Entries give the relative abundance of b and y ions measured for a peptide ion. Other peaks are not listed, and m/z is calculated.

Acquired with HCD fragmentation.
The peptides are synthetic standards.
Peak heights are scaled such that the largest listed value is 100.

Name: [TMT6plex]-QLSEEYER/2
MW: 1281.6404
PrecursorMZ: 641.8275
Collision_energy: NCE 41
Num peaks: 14
175.119 100 y1
304.162 7 y2
358.229 58 b1
467.225 32 y3
471.313 28 b2
558.345 23 b3
596.267 23 y4
687.387 42 b4
725.310 5 y5
812.342 15 y6
816.430 54 b5
925.426 19 y7
979.493 10 b6
1108.536 11 b7

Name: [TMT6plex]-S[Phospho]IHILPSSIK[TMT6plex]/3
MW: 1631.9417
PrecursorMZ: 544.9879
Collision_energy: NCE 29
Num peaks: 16
324.159 100 b3^2+
332.216 2 y4^2+
376.276 26 y1
380.701 91 b4^2+
380.742 86 y5^2+
397.169 2 b1
437.243 50 b5^2+
485.770 2 b6^2+
489.360 12 y2
529.286 2 b7^2+
576.392 21 y3
647.312 19 b3
663.424 22 y4
760.477 96 y5
873.480 22 b5
986.645 1 y7

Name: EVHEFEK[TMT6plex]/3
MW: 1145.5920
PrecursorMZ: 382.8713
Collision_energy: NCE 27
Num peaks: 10
188.642 1 y1^2+
366.177 4 b3
376.276 100 y1
459.748 4 y5^2+
495.220 5 b4
505.318 16 y2
509.282 1 y6^2+
642.288 2 b5
652.387 3 y3
781.429 2 y4

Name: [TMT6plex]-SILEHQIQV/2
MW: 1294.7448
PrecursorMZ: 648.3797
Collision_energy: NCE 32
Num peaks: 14
246.145 4 y2
317.202 1 b1
359.229 2 y3
405.240 25 b5^2+
430.286 3 b2
469.269 100 b6^2+
525.811 27 b7^2+
543.370 4 b3
589.840 18 b8^2+
624.346 1 y5
672.413 19 b4
809.472 21 b5
937.530 10 b6
1050.615 4 b7

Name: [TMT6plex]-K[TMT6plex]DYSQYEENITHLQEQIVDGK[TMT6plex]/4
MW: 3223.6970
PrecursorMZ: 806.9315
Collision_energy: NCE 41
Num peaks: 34
294.218 2 b1^2+
351.731 32 b2^2+
376.276 38 y1
433.297 74 y2
476.779 9 b4^2+
509.293 1 y7^2+
540.808 32 b5^2+
548.324 34 y3
573.322 5 y8^2+
587.428 4 b1
622.340 27 b6^2+
647.393 36 y4
656.335 5 b12^3+
686.861 47 b7^2+
694.030 2 b13^3+
702.455 10 b2
736.716 3 b14^3+
751.382 63 b8^2+
760.477 16 y5
779.730 3 b15^3+
808.404 100 b9^2+
822.417 2 b16^3+
864.946 21 b10^2+
888.535 6 y6
915.470 19 b11^2+
983.999 2 b12^2+
1017.578 8 y7
1080.609 4 b5
1145.636 6 y8
1243.672 3 b6
1258.720 2 y9
1372.715 2 b7
1501.757 2 b8
1615.800 3 b9

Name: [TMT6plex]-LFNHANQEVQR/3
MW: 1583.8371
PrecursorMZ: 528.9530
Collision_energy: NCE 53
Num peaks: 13
175.119 39 y1
303.178 10 y2
343.254 100 b1
371.216 9 b4^2+
402.246 15 y3
463.756 3 b6^2+
490.323 65 b2
531.289 6 y4
604.366 80 b3
659.347 5 y5
741.424 2 b4
773.390 6 y6
844.427 4 y7